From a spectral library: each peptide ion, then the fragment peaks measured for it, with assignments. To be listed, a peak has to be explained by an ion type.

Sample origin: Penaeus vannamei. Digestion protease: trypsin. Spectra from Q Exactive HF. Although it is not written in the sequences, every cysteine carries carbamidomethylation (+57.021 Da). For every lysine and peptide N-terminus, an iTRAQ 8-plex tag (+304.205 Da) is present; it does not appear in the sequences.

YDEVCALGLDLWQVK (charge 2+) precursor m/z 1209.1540
* Mz 451.315 Int 1000 = y1
* Mz 583.300 Int 884 = b2
* Mz 712.343 Int 569 = b3
* Mz 468.273 Int 480 = b1
* Mz 1042.480 Int 443 = b6
* Mz 811.410 Int 435 = b4
* Mz 550.384 Int 349 = y2
* Mz 971.443 Int 343 = b5
* Mz 159.091 Int 330 = immonium W
* Mz 1155.560 Int 325 = b7
* Mz 1440.698 Int 309 = b10
* Mz 305.210 Int 255 = cleaved tag
* Mz 1212.587 Int 212 = b8
* Mz 440.279 Int 180 = a1
* Mz 678.442 Int 160 = y3
* Mz 661.417 Int 158 = y3-NH3
* Mz 864.522 Int 151 = y4
* Mz 977.602 Int 139 = y5
* Mz 1262.743 Int 133 = y8
* Mz 1325.670 Int 132 = b9
* Mz 1553.784 Int 119 = b11
* Mz 684.349 Int 113 = a3
* Mz 783.417 Int 106 = a4
* Mz 399.222 Int 91 = int LGLD
* Mz 286.140 Int 88 = int GLD
* Mz 943.448 Int 86 = a5
* Mz 1092.636 Int 85 = y6
* Mz 315.143 Int 73 = int WQ
* Mz 1375.816 Int 66 = y9
* Mz 136.075 Int 61 = immonium Y
* Mz 1014.486 Int 59 = a6
* Mz 1606.875 Int 49 = y11
Probability: 0.99

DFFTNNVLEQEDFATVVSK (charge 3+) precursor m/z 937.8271
* Mz 637.414 Int 1000 = y3
* Mz 538.346 Int 893 = y2
* Mz 451.314 Int 887 = y1
* Mz 1142.574 Int 679 = b7
* Mz 1043.505 Int 542 = b6
* Mz 837.532 Int 436 = y5
* Mz 1255.659 Int 404 = b8
* Mz 420.235 Int 400 = b1
* Mz 736.485 Int 321 = y4
* Mz 714.372 Int 306 = b3
* Mz 240.097 Int 281 = int EQ-H2O
* Mz 258.108 Int 268 = int EQ
* Mz 1384.702 Int 260 = b9
* Mz 373.135 Int 238 = int QED
* Mz 567.305 Int 232 = b2
* Mz 908.571 Int 203 = y6
* Mz 929.464 Int 195 = b5
* Mz 243.134 Int 164 = int LE
* Mz 355.124 Int 150 = int QED-H2O
* Mz 815.419 Int 136 = b4
* Mz 502.177 Int 104 = int EQED
* Mz 101.071 Int 98 = immonium Q
Probability: 0.99

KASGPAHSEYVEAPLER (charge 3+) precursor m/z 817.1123
* Mz 175.119 Int 1000 = y1
* Mz 1192.585 Int 969 = y10
* Mz 110.071 Int 856 = immonium H
* Mz 585.335 Int 762 = y5
* Mz 560.845 Int 598 = b6++
* Mz 629.377 Int 577 = b7++
* Mz 1105.551 Int 511 = y9
* Mz 976.506 Int 505 = y8
* Mz 714.378 Int 421 = y6
* Mz 811.110 Int 419 = parent-H2O+++
* Mz 514.298 Int 377 = y4
* Mz 813.448 Int 376 = y7
* Mz 476.799 Int 325 = b4++
* Mz 1329.646 Int 260 = y11
* Mz 1120.692 Int 241 = b6
* Mz 663.888 Int 238 = b8-H2O++
* Mz 369.254 Int 230 = b1++
* Mz 932.998 Int 226 = b12++
* Mz 404.771 Int 208 = b2++
* Mz 497.274 Int 200 = y4-NH3
* Mz 672.894 Int 195 = b8++
* Mz 868.482 Int 188 = b11++
* Mz 968.535 Int 184 = b13++
* Mz 728.413 Int 184 = b9-H2O++
* Mz 665.324 Int 157 = y11++
* Mz 448.291 Int 144 = b3++
Probability: 0.99

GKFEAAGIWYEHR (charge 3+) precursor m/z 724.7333
* Mz 175.119 Int 1000 = y1
* Mz 312.178 Int 815 = y2
* Mz 635.370 Int 524 = b7++
* Mz 110.071 Int 428 = immonium H
* Mz 790.363 Int 382 = y5
* Mz 535.824 Int 379 = b4++
* Mz 136.075 Int 376 = immonium Y
* Mz 960.471 Int 299 = y7
* Mz 1102.546 Int 281 = y9
* Mz 691.908 Int 270 = b8++
* Mz 362.231 Int 236 = b1
* Mz 1031.500 Int 223 = y8
* Mz 571.345 Int 222 = b5++
* Mz 397.768 Int 222 = b2++
* Mz 606.863 Int 184 = b6++
* Mz 159.091 Int 181 = immonium W
* Mz 1231.576 Int 180 = y10
* Mz 1379.655 Int 172 = y11 isotope
* Mz 604.283 Int 161 = y4
* Mz 441.221 Int 126 = y3
* Mz 1378.644 Int 112 = y11
Probability: 0.99